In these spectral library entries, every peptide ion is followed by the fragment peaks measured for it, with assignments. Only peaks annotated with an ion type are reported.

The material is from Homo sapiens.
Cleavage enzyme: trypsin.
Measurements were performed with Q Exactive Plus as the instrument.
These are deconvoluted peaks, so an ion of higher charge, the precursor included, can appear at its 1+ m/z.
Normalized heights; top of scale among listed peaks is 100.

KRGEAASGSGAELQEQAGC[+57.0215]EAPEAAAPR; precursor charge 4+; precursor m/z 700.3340
102.056 3 (E immonium),
227.102 5 (int PE),
272.172 3 (y(2)),
343.209 4 (y(3)),
414.246 4 (y(4)),
485.281 10 (y(5)),
551.266 4 (b(12)²⁺),
557.610 4 (b(17)³⁺),
614.320 2 (y(6)),
671.836 12 (b(14)²⁺),
711.377 100 (y(7)),
782.420 4 (y(8)),
835.906 5 (b(17)²⁺),
855.898 2 (b(18)-NH3²⁺),
864.416 6 (b(18)²⁺),
944.437 4 (b(19)²⁺),
1008.956 5 (b(20)²⁺),
1128.505 5 (y(11)),
1471.720 14 (b(15)),
1599.775 11 (b(16)),
2087.933 32 (b(21))
Certainty: very high, 99%

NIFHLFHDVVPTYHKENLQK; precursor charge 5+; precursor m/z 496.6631
110.072 14 (H immonium),
120.081 14 (F immonium),
129.102 12 (y(1)-H2O),
136.076 21 (Y immonium),
147.112 10 (y(1)),
200.139 33 (a(2)),
228.134 7 (b(2)),
285.134 6 (int FH),
448.754 11 (y(7)²⁺),
1024.500 29 (b(8)),
1059.558 13 (y(8)),
1095.568 7 (a(9)),
1123.568 19 (b(9)),
1160.604 10 (y(9)),
1222.623 7 (b(10)),
1239.641 6 (y(10)-H2O),
1257.659 100 (y(10)),
1356.722 13 (y(11)),
1968.033 7 (y(16)),
2105.087 24 (y(17)),
2235.137 7 (y(18)-NH3),
2252.155 52 (y(18))
Certainty: very high, 99%

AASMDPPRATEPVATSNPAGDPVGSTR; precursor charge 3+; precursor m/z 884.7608
341.144 4 (int PAGD),
420.220 2 (y(4)),
476.181 10 (b(5)),
612.787 2 (b(12)²⁺),
616.340 30 (y(6)),
656.318 2 (y(14)-H2O²⁺),
662.319 6 (b(13)²⁺),
697.843 2 (b(14)²⁺),
731.368 4 (y(7)),
748.361 5 (b(15)²⁺),
788.386 14 (y(8)),
840.386 3 (b(17)-NH3²⁺),
859.414 4 (y(9)),
879.083 5 (parent-NH3³⁺),
956.479 100 (y(10)),
1070.502 3 (y(11)),
1127.507 16 (b(11)),
1323.630 2 (b(13)),
1696.789 8 (b(17)),
2177.081 16 (y(22))
Certainty: very high, 99%

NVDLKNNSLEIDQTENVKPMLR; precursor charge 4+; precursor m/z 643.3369
175.119 8 (y(1)),
186.124 90 (a(2)),
201.123 6 (int SL),
214.118 22 (b(2)),
443.229 7 (b(8)²⁺),
516.297 33 (y(4)),
722.390 41 (y(12)²⁺),
748.056 16 (y(19)³⁺),
778.396 7 (y(13)-NH3²⁺),
781.395 15 (b(7)-NH3),
986.536 8 (y(8)),
1087.594 29 (y(9)),
1198.625 22 (b(21)²⁺),
1215.644 28 (y(10)),
1330.678 91 (y(11)),
1572.796 97 (y(13)),
1685.891 12 (y(14)),
1926.948 100 (b(17)),
2339.191 17 (y(20)-H2O),
2357.200 80 (y(20))
Certainty: very high, 99%